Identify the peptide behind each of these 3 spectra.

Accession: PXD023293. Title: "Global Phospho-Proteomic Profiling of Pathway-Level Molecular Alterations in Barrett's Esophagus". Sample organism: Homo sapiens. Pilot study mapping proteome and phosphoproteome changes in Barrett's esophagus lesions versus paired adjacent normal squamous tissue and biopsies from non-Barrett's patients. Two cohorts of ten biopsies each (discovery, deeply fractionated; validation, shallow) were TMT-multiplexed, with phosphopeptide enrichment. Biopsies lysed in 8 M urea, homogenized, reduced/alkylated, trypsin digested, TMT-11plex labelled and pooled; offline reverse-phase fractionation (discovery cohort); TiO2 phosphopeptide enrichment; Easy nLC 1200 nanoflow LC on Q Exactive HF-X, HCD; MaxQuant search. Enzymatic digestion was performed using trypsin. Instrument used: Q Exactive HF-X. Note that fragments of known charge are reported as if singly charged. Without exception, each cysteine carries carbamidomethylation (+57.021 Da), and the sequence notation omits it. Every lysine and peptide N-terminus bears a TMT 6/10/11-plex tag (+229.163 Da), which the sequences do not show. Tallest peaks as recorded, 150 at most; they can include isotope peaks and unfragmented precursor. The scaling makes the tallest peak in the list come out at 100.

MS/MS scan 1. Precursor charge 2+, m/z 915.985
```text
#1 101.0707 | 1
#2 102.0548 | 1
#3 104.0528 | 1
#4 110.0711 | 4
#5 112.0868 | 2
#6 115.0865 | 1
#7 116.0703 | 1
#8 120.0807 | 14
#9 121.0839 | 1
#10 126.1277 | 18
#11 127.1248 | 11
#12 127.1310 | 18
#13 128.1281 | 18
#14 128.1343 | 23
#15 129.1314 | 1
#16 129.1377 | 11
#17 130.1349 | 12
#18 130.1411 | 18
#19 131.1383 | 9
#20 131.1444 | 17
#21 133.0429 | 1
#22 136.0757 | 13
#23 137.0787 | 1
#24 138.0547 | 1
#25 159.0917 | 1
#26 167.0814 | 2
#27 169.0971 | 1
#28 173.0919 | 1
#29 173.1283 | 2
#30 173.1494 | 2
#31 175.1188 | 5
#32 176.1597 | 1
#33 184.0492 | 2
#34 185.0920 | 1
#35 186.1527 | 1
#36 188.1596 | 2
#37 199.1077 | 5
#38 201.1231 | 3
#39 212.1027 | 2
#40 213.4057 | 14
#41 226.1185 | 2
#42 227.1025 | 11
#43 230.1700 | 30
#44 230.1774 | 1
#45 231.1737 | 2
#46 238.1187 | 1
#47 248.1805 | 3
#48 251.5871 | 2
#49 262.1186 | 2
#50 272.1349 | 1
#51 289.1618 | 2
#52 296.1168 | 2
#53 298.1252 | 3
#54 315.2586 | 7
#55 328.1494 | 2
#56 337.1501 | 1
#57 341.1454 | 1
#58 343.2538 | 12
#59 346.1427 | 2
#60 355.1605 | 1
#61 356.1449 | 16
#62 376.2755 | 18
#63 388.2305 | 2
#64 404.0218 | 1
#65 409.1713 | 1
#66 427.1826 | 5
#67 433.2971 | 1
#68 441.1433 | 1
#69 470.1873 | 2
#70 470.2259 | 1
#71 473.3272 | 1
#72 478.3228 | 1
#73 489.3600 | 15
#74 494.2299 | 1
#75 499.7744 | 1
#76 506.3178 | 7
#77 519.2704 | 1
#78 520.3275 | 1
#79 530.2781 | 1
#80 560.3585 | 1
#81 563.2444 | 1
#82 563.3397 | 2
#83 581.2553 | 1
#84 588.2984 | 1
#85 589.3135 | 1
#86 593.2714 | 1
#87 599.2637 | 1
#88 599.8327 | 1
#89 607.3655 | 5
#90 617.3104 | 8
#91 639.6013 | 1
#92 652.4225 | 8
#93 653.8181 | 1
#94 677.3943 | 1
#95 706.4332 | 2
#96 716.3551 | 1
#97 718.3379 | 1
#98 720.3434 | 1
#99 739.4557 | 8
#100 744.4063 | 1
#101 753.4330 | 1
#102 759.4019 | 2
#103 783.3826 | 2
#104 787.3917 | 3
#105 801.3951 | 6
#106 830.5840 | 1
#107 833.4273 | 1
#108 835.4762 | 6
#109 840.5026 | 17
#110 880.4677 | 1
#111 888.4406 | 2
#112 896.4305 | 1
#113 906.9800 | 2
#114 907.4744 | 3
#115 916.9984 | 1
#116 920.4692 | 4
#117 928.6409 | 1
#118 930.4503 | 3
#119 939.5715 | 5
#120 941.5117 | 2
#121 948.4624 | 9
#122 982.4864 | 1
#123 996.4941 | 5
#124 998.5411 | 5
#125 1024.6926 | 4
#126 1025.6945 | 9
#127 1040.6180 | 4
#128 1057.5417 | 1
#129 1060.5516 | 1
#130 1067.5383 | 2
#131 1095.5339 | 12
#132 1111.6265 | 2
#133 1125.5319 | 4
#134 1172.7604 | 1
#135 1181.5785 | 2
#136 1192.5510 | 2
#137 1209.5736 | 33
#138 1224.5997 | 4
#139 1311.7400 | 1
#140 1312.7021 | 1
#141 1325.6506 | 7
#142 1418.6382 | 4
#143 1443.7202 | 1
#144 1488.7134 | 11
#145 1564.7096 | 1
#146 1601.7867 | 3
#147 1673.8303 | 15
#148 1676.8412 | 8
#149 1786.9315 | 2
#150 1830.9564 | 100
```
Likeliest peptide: LYTVEYLSNMVGGR
Conf.: 0.99
Modifications: only the fixed ones
From protein: Bleomycin hydrolase (BLMH, Q13867)
Protein's organism: Homo sapiens
Measured neutral mass: 1829.955 Da
Stretches of unproven order: S8-N9
Fragment ions:
- Imm-E, 102.0548
- Imm-M, 104.0528
- Imm-R-NH3, 112.0868
- tag reporter, 126.1277
- tag reporter, 127.1248
- tag reporter, 127.1310
- tag reporter, 128.1281
- tag reporter, 128.1343
- tag reporter, 129.1314
- tag reporter, 129.1377
- tag reporter, 130.1349
- tag reporter, 130.1411
- tag reporter, 131.1383
- tag reporter, 131.1444
- Imm-Y, 136.0757
- Imm-Y M+1, 137.0787
- y1, 175.1188
- whole tag, 230.1700
- whole tag M+1, 231.1737
- y3-NH3, 272.1349
- y3, 289.1618
- a1, 315.2586
- b1, 343.2538
- y4, 388.2305
- a2, 478.3228
- b2, 506.3178
- y5, 519.2704
- b3, 607.3655
- b4, 706.4332
- y7, 720.3434
- y8, 833.4273
- b5, 835.4762
- precursor-H2O^2, 906.9800
- precursor-H2O^2 M+1, 907.4744
- y9, 996.4941
- b6, 998.5411
- b7, 1111.6265
- y10, 1125.5319
- y11, 1224.5997
- b9, 1312.7021
- y12, 1325.6506
- y13, 1488.7134
- precursor, 1830.9564

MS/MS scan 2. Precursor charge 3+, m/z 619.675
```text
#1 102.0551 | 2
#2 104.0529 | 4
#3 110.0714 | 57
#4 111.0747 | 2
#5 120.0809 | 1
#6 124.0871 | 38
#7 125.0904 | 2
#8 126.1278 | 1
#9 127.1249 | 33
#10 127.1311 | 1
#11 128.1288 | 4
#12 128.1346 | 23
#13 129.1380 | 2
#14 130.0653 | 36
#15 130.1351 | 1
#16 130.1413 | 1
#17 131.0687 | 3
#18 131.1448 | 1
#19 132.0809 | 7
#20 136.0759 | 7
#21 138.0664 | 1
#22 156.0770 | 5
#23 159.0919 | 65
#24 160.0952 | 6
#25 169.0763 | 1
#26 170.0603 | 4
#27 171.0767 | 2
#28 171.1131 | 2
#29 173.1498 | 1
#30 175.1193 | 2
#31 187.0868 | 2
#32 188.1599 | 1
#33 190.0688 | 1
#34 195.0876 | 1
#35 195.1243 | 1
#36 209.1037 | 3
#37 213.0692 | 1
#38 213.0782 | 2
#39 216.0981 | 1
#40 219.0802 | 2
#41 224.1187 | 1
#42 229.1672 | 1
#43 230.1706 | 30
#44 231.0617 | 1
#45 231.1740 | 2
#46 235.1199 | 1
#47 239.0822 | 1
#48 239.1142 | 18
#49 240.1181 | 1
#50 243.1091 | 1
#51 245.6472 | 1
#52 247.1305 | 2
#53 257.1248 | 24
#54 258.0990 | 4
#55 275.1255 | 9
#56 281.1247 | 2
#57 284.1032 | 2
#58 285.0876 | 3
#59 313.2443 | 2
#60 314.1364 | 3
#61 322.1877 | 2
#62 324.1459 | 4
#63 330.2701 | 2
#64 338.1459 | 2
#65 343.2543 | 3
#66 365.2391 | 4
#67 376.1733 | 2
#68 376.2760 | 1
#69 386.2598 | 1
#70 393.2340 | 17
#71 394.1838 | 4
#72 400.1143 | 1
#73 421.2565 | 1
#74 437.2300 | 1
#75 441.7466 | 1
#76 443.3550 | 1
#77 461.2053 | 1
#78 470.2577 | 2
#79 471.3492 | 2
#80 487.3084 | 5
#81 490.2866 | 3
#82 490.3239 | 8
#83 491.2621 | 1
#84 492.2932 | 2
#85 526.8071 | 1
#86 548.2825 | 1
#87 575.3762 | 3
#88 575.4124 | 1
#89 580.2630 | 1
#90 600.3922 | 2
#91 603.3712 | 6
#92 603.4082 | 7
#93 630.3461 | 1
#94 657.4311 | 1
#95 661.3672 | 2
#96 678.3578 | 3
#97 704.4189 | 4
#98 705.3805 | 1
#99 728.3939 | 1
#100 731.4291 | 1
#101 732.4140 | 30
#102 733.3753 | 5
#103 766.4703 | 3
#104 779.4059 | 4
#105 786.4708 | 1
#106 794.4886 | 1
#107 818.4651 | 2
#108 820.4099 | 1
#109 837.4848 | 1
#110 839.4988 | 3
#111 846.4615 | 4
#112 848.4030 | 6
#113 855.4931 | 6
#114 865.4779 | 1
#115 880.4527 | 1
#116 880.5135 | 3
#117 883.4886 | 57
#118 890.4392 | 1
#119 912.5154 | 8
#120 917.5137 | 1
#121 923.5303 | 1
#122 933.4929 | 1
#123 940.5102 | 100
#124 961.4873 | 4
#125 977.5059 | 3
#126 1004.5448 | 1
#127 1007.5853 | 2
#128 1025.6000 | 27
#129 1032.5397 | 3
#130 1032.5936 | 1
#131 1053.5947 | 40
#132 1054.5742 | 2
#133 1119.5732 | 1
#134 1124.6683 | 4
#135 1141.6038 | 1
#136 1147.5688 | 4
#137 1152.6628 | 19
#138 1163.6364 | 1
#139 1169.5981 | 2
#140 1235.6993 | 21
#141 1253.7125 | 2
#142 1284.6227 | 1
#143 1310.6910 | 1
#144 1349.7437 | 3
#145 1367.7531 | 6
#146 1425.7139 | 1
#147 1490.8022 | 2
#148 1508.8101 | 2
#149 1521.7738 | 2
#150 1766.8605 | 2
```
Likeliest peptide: LFIYNPTTGEFLGR
Conf.: 0.90
Modifications: only the fixed ones
From protein: Sodium/potassium-transporting ATPase subunit beta-3 (ATP1B3, P54709)
Protein's organism: Homo sapiens
Measured neutral mass: 1856.003 Da
Stretches of unproven order: G9-E10, F11-G13
Fragment ions:
- Imm-E, 102.0551
- Imm-F, 120.0809
- tag reporter, 126.1278
- tag reporter, 127.1249
- tag reporter, 127.1311
- tag reporter, 128.1288
- tag reporter, 128.1346
- tag reporter, 129.1380
- tag reporter, 130.1351
- tag reporter, 130.1413
- tag reporter, 131.1448
- Imm-Y, 136.0759
- y1, 175.1193
- whole tag, 230.1706
- whole tag M+1, 231.1740
- b1, 343.2543
- b2, 490.3239
- y4, 492.2932
- a3, 575.4124
- b3, 603.4082
- y6, 678.3578
- b4, 766.4703
- y7, 779.4059
- y8, 880.4527
- b5, 880.5135
- y9, 977.5059

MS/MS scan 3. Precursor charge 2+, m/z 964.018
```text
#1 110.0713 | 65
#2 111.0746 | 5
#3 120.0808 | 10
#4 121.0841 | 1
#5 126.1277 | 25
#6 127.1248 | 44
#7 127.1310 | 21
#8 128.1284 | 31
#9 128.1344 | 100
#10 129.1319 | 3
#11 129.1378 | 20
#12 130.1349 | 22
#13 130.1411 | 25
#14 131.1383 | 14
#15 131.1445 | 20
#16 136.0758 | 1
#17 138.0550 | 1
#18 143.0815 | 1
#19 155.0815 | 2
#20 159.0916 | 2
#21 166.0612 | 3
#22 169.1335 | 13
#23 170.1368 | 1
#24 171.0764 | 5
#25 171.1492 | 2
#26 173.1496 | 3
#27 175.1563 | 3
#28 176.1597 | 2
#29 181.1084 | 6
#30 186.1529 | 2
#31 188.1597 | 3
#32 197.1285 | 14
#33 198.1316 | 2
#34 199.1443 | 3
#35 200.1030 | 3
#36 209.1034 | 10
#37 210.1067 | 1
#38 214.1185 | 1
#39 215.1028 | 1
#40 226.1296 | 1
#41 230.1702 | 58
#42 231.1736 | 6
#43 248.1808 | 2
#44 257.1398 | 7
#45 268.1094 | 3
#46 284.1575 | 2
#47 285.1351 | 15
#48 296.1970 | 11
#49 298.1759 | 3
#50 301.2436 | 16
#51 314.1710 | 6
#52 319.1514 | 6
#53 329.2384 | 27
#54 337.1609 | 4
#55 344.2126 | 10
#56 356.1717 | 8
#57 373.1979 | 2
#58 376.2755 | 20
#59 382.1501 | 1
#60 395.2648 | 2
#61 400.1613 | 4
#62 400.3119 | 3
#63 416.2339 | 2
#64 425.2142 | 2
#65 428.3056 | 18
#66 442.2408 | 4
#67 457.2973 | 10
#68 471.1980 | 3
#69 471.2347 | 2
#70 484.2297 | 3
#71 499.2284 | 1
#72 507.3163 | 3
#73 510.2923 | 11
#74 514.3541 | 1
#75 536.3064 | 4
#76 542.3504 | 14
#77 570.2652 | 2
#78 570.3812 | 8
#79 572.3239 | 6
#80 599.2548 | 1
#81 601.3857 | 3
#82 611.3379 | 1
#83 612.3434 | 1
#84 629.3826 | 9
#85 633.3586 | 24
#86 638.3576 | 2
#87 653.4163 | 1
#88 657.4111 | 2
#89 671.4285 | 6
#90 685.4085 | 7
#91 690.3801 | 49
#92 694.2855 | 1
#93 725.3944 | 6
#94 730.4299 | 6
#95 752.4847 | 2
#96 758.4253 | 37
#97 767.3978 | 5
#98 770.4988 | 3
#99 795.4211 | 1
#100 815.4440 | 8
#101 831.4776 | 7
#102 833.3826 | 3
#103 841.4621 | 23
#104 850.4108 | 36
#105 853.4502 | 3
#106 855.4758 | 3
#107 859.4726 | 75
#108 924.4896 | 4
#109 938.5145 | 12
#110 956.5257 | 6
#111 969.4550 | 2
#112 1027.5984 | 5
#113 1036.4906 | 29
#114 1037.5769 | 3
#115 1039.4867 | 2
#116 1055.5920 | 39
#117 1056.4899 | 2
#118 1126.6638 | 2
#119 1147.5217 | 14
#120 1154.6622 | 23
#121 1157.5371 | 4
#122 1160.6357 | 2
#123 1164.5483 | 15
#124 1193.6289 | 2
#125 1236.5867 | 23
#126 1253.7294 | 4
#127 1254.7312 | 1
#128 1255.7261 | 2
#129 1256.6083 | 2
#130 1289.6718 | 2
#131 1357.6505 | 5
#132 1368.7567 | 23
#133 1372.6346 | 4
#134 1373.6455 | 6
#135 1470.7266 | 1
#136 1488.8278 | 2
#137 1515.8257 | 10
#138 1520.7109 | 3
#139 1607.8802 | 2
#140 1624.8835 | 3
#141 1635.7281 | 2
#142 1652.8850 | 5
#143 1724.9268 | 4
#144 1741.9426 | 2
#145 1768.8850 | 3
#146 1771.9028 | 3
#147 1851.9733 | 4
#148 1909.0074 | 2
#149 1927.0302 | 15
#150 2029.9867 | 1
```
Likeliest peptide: NLLTVTSSDEMMK
Conf.: 0.90
Modifications: only the fixed ones
From protein: DNA-dependent protein kinase catalytic subunit (PRKDC, P78527)
Protein's organism: Homo sapiens
Measured neutral mass: 1926.021 Da
Stretches of unproven order: S8-D9
Fragment ions:
- tag reporter, 126.1277
- tag reporter, 127.1248
- tag reporter, 127.1310
- tag reporter, 128.1284
- tag reporter, 128.1344
- tag reporter, 129.1319
- tag reporter, 129.1378
- tag reporter, 130.1349
- tag reporter, 130.1411
- tag reporter, 131.1383
- tag reporter, 131.1445
- whole tag, 230.1702
- whole tag M+1, 231.1736
- b1, 344.2126
- y1, 376.2755
- b2, 457.2973
- y2, 507.3163
- y8-H2O^2, 570.2652
- b3, 570.3812
- y3, 638.3576
- b4-H2O, 653.4163
- b4, 671.4285
- b5-H2O, 752.4847
- y4, 767.3978
- b5, 770.4988
- y6, 969.4550
- b8-H2O, 1027.5984
- y7, 1056.4899
- y8, 1157.5371
- b9, 1160.6357
- y9, 1256.6083
- b10, 1289.6718
- y10, 1357.6505
- y11, 1470.7266
- precursor, 1927.0302